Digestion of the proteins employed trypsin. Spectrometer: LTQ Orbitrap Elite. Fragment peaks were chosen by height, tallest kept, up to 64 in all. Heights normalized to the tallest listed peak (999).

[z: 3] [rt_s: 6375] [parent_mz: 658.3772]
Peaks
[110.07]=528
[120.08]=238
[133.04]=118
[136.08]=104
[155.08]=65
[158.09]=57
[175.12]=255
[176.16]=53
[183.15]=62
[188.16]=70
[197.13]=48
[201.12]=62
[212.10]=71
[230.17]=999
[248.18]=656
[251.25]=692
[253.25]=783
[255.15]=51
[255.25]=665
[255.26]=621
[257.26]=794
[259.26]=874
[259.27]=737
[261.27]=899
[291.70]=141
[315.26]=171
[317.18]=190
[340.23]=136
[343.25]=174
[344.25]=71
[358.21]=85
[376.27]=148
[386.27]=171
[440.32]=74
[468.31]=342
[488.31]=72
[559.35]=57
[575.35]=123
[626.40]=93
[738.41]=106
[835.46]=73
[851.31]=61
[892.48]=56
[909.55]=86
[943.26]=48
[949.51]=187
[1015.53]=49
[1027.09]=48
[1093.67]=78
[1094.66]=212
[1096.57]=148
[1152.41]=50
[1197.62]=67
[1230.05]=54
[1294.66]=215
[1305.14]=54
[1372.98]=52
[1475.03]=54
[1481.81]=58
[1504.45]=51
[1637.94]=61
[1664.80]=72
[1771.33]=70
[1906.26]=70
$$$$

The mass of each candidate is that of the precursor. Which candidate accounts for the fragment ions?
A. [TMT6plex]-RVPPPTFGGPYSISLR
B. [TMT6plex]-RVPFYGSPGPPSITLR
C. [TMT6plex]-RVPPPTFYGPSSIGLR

Best fit: A
b and y ion matches: 13 for A, 3 for B and 8 for C.

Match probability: 0.99
Fragment matches: 120.08 [immonium F]; 136.08 [immonium Y]; 158.09 [y1-NH3]; 175.12 [y1]; 230.17 [whole tag]; 291.70 [b3++]; 340.23 [b4++]; 358.21 [y3-NH3]; 386.27 [b1]; 468.31 [b2-NH3]; 488.31 [y4]; 575.35 [y5]; 738.41 [y6]; 835.46 [y7]; 892.48 [y8]; 949.51 [y9]; 1096.57 [y10]; 1197.62 [y11]; 1294.66 [y12]